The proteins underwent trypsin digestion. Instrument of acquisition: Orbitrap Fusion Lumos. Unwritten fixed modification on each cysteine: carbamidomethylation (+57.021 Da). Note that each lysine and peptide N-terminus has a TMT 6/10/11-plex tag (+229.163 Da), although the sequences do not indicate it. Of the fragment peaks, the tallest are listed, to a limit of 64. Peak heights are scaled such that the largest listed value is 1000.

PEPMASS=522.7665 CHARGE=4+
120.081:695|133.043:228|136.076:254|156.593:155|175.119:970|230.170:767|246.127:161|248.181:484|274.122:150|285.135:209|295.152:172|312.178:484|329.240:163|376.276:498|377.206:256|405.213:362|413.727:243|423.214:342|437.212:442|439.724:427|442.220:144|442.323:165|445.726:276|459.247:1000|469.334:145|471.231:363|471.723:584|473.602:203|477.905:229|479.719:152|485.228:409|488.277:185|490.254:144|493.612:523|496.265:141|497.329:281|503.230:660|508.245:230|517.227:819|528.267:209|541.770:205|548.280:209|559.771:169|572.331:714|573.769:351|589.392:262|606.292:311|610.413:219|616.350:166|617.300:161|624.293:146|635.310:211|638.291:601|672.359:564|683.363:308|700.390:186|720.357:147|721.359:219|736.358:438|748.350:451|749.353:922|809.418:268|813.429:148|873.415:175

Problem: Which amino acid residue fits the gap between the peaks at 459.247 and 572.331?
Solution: The interval measures 113.084 and matches leucine or isoleucine (L/I), residue mass 113.084.

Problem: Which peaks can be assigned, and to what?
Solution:
175.119,y1 +R
312.178,y2 +H
156.593,y2++
459.247,y3 +F
572.331,y4 +L
700.390,y5 +Q
377.206,b1 +M[Oxidation]
508.245,b2 +M
736.358,b4 +LD
873.415,b5 +H
437.212,b5++
517.227,b6++ +C
573.769,b7++ +L
638.291,b8++ +E
295.152,y2-NH3
442.220,y3-NH3
683.363,y5-NH3
672.359,b4-CH4SO
809.418,b5-CH4SO
120.081,imm. F
133.043,imm. C(cam)
230.170,cleaved tag

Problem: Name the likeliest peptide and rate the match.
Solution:
1) M[Oxidation]MLDHCLELQLFHR, 95%
2) MM[Oxidation]LDHCLELQLFHR, 5%

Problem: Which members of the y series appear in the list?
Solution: y1, y2, y3, y4 and y5.

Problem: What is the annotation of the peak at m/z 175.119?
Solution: The identity of the m/z 175.119 peak is y1: the last residue (R), charge 1+.